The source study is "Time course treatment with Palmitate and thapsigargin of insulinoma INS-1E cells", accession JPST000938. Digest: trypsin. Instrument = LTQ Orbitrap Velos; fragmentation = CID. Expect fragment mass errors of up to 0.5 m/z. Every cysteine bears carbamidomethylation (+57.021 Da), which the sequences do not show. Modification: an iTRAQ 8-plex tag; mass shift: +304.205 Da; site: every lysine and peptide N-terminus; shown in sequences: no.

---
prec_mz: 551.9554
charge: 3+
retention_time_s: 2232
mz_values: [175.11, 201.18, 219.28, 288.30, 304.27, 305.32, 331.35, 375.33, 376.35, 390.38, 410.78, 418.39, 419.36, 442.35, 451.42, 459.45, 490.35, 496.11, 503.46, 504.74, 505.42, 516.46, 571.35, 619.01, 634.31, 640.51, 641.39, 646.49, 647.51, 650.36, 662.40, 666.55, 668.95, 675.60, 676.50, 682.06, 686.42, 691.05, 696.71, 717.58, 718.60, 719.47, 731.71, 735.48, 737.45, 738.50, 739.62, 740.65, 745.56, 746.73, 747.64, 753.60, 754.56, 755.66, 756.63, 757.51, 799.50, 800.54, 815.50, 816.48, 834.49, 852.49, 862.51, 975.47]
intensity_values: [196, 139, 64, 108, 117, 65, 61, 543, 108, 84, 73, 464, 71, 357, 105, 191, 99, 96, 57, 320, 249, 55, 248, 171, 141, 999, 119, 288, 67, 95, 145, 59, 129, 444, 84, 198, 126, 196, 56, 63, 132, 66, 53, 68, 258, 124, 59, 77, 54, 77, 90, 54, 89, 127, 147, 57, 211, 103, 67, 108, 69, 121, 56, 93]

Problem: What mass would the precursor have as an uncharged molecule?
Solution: The m/z less the proton mass (1.00728), all multiplied by 3, is 1652.844 Da.

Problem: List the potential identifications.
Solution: LLDRDSCDTVR (0.99)

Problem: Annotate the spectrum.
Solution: 175.11 = y(1) | 375.33 = y(3) | 490.35 = y(4) | 650.36 = y(5) | 737.45 = y(6) | 852.49 = y(7) | 504.74 = y(8)^2 | 619.01 = y(10)^2 | 418.39 = b(1) | 646.49 = b(3) | 459.45 = b(5)^2 | 640.51 = b(8)^2 | 691.05 = b(9)^2 | 740.65 = b(10)^2 | 834.49 = y(7)-H2O | 682.06 = b(9)-H2O^2 | 390.38 = a(1) | 503.46 = a(2) | 376.35 = y(3)+i | 419.36 = b(1)+i | 647.51 = b(3)+i | 738.50 = y(6)+i

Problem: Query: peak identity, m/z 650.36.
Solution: Peak m/z 650.36 -> y(5): the last 5 residues (CDTVR), charge 1+.

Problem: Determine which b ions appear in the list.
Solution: b1, b3, b5, b8, b9 and b10.

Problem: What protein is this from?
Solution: Hsp70-binding protein 1 (Hspbp1, Q6IMX7, Rattus norvegicus), residues 193 to 203.

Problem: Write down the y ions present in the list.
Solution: y1, y3, y4, y5, y6, y7, y8 and y10.